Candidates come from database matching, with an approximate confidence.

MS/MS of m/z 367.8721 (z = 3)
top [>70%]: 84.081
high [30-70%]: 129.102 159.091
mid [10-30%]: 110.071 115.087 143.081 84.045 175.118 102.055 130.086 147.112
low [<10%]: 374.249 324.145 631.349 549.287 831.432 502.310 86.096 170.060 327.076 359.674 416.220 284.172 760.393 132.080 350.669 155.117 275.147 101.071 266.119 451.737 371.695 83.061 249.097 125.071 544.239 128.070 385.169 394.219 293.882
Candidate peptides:
* KAAAEEQAKR (90%)
Monoisotopic mass: 1100.5938 Da
Mass error: +0.6 ppm
Explained intensity: 44%
Cleavages seen: 7 of 9
Organism: Saccharomyces cerevisiae
Fragment ions:
y1 +R: 175.118
y3 +AK: 374.249
y4 +Q: 502.310
y5 +E: 631.349
y6 +E: 760.393
y7 +A: 831.432
y7²⁺: 416.220
y8²⁺ +A: 451.737
y6-H2O²⁺: 371.695
immonium E-H2O: 84.045
immonium K-NH3: 84.081
immonium Q: 101.071
immonium E: 102.055

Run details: Organism(s): Saccharomyces cerevisiae. The sample: material: purified Dot1p protein (gel band). Peptides were generated by digestion with trypsin. Which instrument? Q Exactive HF.